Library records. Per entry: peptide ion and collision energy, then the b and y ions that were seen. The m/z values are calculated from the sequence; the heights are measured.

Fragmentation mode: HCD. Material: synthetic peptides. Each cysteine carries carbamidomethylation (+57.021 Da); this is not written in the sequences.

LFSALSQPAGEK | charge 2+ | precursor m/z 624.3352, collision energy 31
147.11 5 y1
261.16 47 b2
276.16 2 y2
315.17 1 y6^2
333.18 11 y3
348.19 16 b3
404.21 4 y4
415.22 3 y8^2
419.23 9 b4
501.27 100 y5
532.31 3 b5
567.79 1 y11^2
629.33 9 y6
716.36 74 y7
829.44 42 y8
900.48 24 y9
987.51 97 y10
1134.58 8 y11

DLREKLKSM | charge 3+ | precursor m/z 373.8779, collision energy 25
150.06 41 y1
237.09 17 y2
239.64 8 y4^2
303.69 9 y5^2
321.68 7 b5^2
365.19 29 y3
368.21 100 y6^2
378.22 9 b6^2
385.22 13 b3
442.27 98 b7^2
446.26 60 y7^2
478.27 43 y4
485.79 68 b8^2
502.80 24 y8^2
514.26 20 b4
606.36 7 y5
642.36 27 b5
755.44 26 b6

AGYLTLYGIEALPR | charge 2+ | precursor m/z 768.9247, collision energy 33
175.12 3 y1
272.17 24 y2
292.13 40 b3
385.26 8 y3
405.21 6 b4
456.29 18 y4
506.26 9 b5
585.34 18 y5
619.34 4 b6
698.42 10 y6
755.44 81 y7
839.43 1 b8
918.50 100 y8
1031.59 43 y9
1132.64 62 y10
1245.72 9 y11

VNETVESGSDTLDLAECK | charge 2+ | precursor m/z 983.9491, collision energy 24
214.12 42 b2
307.14 36 y2
343.16 27 b3
436.19 28 y3
444.21 40 b4
507.22 34 y4
543.28 30 b5
620.31 23 y5
672.32 21 b6
735.33 36 y6
759.35 9 b7
816.37 9 b8
848.42 13 y7
949.47 15 y8
1064.49 21 y9
1151.52 20 y10
1208.55 74 y11
1295.58 93 y12
1424.62 100 y13
1523.69 41 y14
1624.74 15 y15

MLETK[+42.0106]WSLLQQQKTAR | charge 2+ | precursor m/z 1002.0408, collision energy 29
175.12 11 y1
245.13 18 b2
246.16 9 y2
347.20 20 y3
374.17 13 b3
475.22 7 b4
475.30 13 y4
586.84 2 y10^2
603.36 16 y5
645.33 14 b5
679.88 14 y11^2
731.42 24 y6
764.93 17 y12^2
815.46 39 y13^2
831.41 10 b6
859.47 50 y7
879.98 32 y14^2
918.44 7 b7
936.52 6 y15^2
972.56 51 y8
1031.52 6 b8
1085.64 31 y9
1144.61 2 b9
1172.67 100 y10
1358.75 90 y11
1528.86 15 y12
1629.91 10 y13
1758.95 3 y14

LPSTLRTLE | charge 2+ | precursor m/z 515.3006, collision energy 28
148.06 3 y1
211.14 9 b2
298.18 2 b3
385.23 6 b7^2
441.77 2 b8^2
458.76 100 y8^2
518.29 4 y4
631.38 7 y5
732.43 12 y6
769.46 3 b7
819.46 46 y7
882.54 2 b8
916.51 22 y8

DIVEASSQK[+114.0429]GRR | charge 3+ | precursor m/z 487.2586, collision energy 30
175.12 1 y1
229.12 14 b2
328.19 2 b3
423.24 1 y6^2
466.75 5 y7^2
502.27 25 y8^2
566.79 51 y9^2
616.33 100 y10^2

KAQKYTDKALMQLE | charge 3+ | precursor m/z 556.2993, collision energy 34
148.06 100 y1
200.14 6 b2
261.14 46 y2
310.18 4 b5^2
328.20 10 b3
389.20 1 y3
418.22 2 b7^2
456.29 8 b4
482.27 4 b8^2
517.79 10 b9^2
574.33 19 b10^2
619.36 3 b5
639.85 16 b11^2
703.88 15 b12^2
720.40 2 b6
760.42 3 b13^2
835.43 3 b7
963.53 2 b8
1034.56 2 b9
1147.65 2 b10

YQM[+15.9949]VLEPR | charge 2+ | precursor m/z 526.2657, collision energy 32
175.12 6 y1
272.17 100 y2
292.13 49 b2
380.70 2 y6^2
401.21 21 y3
439.16 17 b3
444.73 5 y7^2
514.30 44 y4
538.23 5 b4
613.37 52 y5
651.32 1 b5
760.40 72 y6
888.46 5 y7

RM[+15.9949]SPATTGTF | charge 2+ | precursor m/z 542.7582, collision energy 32
166.09 100 y1
267.13 60 y2
280.14 4 b5^2
304.14 4 b2
324.16 6 y3
330.66 6 b6^2
391.18 12 b3
460.22 14 b9^2
559.27 54 b5
660.31 75 b6
761.36 70 b7
818.38 81 b8
919.43 32 b9

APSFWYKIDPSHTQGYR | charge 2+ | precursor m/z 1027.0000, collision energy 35
169.10 4 b2
175.12 3 y1
256.13 7 b3
395.20 2 y3
403.20 7 b4
473.23 1 y8^2
523.26 2 y4
589.28 8 b5
624.31 3 y5
651.33 3 y11^2
732.87 2 y12^2
752.34 5 b6
761.37 3 y6
825.90 1 y13^2
848.40 2 y7
880.44 2 b7
899.44 2 y14^2
945.45 100 y8
991.48 2 y16^2
993.52 2 b8
1060.48 16 y9
1108.55 4 b9
1173.56 13 y10
1301.66 11 y11
1464.72 9 y12
1650.80 2 y13